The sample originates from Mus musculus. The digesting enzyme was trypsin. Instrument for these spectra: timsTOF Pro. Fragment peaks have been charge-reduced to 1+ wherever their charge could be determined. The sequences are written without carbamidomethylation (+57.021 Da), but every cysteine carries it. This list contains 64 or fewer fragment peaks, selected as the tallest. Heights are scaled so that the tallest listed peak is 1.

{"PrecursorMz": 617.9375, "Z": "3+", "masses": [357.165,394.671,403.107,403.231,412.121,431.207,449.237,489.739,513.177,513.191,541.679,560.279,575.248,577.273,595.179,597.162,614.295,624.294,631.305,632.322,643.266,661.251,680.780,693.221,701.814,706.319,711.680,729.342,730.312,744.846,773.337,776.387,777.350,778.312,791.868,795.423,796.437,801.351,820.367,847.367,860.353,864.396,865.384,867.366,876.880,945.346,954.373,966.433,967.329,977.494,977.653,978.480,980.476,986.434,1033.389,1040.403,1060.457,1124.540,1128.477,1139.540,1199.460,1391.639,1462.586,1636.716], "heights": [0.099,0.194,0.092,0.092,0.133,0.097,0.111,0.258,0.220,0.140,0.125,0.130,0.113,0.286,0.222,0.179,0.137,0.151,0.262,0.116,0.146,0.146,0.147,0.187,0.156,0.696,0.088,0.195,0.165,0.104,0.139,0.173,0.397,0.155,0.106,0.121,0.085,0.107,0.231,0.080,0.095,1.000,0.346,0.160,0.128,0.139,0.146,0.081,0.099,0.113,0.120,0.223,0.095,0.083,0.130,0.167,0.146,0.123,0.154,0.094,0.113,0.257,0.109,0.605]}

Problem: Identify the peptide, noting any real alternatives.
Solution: TNMDEHFISAEECLR
Confidence: 99%

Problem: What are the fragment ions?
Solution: {"y3-NH3": 431.207, "int MDEH": 513.177, "y4": 577.273, "y10++": 631.305, "y5": 706.319, "y6": 777.350, "y7-NH3": 847.367, "y7": 864.396, "y14-NH3++": 867.366, "y9": 1124.540, "b10-H2O": 1128.477, "y13": 1636.716}

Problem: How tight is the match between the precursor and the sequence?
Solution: Expected m/z 617.9382; deviation -1.1 ppm.

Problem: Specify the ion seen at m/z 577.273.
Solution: m/z 577.273 is assigned as y4, that is, the last 4 residues (ECLR), charge 1+.